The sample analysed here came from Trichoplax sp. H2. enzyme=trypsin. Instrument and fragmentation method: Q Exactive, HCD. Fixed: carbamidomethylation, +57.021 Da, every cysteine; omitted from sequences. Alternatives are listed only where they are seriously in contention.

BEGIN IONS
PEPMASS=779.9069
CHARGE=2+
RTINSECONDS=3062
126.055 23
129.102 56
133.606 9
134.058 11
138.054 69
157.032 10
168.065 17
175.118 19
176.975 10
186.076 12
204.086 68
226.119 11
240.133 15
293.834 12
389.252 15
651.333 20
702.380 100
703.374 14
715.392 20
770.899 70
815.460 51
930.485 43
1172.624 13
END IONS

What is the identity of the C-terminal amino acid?
Arginine, R.

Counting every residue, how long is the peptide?
Residues: 13.

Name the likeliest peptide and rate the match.
1. EKENKDIPSETIR [very high]

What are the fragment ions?
175.118: y1
389.252: y3
702.380: y6
815.460: y7
930.485: y8
1172.624: y10
651.333: y11^2
715.392: y12^2
240.133: b2-H2O
770.899: parent-H2O^2

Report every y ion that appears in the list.
y1, y3, y6, y7, y8, y10, y11 and y12.